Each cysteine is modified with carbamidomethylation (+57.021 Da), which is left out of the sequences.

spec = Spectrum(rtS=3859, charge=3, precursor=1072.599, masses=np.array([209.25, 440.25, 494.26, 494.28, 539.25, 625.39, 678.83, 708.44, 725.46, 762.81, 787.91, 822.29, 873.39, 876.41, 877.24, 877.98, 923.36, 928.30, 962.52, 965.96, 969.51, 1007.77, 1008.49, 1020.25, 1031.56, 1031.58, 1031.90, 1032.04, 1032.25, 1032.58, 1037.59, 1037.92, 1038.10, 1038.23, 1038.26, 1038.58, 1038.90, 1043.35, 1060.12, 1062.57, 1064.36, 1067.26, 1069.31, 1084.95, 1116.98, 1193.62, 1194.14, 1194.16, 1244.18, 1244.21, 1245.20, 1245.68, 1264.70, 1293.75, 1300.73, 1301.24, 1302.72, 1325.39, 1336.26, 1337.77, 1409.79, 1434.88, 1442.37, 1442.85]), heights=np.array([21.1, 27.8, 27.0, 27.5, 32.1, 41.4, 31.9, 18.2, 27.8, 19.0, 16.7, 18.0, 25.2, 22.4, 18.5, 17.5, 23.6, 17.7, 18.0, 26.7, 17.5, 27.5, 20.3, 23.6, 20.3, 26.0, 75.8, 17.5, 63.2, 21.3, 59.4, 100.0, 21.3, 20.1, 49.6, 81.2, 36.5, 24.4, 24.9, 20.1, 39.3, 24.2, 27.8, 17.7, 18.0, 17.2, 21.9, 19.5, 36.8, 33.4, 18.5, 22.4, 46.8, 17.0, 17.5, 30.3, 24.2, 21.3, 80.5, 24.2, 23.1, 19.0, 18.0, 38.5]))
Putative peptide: no confident match

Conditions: In terms of species, the sample is from Homo sapiens. Experimental condition: strain: FreeStyle 293-F; material: cells; treatment: vehicle (DMSO); time: 10 min. Proteolysis: trypsin. The fragment scans are low resolution (about ±0.5 m/z).